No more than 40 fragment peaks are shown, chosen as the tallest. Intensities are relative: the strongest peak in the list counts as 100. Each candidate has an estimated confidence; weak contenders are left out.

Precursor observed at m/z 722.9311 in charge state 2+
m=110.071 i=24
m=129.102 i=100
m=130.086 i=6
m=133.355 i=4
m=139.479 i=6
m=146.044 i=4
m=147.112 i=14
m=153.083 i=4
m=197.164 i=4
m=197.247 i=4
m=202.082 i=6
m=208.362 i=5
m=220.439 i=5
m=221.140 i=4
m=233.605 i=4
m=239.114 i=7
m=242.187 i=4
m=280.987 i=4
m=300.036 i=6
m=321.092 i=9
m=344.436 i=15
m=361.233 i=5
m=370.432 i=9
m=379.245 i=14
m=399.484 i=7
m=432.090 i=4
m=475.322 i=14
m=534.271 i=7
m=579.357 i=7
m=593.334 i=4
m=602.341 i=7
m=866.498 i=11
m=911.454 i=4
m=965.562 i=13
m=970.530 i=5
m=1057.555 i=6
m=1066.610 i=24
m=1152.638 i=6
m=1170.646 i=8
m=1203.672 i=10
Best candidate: KIHTVIYDSLKK
Confidence: 0.99
Could also be: none close
Modified residues: none; Chemical formula: C67H113N17O18; Monoisotopic mass: 1443.8449 Da; Share of listed intensity explained: 71%; From protein: DNA polymerase (2, P03680)
Interpreted peaks:
129.102: y1-H2O
110.071: immonium H
1066.610: y9
379.245: b3
147.112: y1
475.322: y4
965.562: y8
866.498: y7
1203.672: y10
1170.646: b10
239.114: HT internal
579.357: b5
602.341: y10²⁺
1152.638: b10-H2O
130.086: y1-NH3
1057.555: b9
361.233: b3-H2O
970.530: b8
242.187: b2
593.334: y10-H2O²⁺

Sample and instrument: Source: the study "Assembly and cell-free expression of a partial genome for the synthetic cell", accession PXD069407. Conditions of this sample: material: cell-free expression reaction (PURE system); time: 16 h at 37 °C; extract: tryptic digest. The peptides result from digestion with trypsin. Tandem mass spectra were obtained on Q Exactive.